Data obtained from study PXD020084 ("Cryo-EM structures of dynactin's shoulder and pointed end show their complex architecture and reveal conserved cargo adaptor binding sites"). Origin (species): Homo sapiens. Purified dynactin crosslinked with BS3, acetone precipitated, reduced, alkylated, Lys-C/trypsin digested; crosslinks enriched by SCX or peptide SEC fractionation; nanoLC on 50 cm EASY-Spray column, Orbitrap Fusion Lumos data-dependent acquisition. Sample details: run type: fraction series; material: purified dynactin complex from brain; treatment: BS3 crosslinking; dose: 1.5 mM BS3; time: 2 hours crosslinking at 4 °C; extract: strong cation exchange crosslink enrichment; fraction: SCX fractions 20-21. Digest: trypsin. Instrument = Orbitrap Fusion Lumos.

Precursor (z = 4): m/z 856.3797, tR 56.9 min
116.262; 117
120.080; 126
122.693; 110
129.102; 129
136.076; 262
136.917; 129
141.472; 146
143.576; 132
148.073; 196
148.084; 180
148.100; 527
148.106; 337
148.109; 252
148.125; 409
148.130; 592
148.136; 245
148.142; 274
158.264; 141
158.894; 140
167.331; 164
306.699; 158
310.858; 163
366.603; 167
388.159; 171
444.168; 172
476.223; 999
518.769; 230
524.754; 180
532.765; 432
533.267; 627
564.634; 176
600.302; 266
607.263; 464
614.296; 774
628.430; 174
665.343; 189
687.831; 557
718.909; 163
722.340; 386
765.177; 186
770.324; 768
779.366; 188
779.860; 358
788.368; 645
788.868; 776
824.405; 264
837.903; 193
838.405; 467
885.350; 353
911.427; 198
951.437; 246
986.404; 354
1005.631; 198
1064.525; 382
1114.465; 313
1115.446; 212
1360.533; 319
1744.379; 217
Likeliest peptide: RVSQGHNGDLYFSNVM[Oxidation]LQDMQTDYSC[Carbamidomethyl]NAR, probability 95%
Modified residues: oxidation on M16 and carbamidomethylation on C26
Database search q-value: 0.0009
Source protein: Neurofascin (NFASC, O94856)
Position in protein: 188-216
Species: Homo sapiens
Neutral mass: 3421.490 Da
Matched peaks: 476.22: b9++, 788.87: b14++ 13C, 614.30: b11++, 770.32: y6, 788.37: b14++, 687.83: b12++, 607.26: y5, 532.77: b10++, 722.34: b13-H2O++, 1064.53: b10, 779.86: b14-NH3++, 986.40: y8, 885.35: y7, 1360.53: y11, 1114.47: y9, 136.08: imm(Y), 951.44: b9, 911.43: b16++, 837.90: b15++, 665.34: b6, 779.37: b14-H2O++, 120.08: b2-NH3++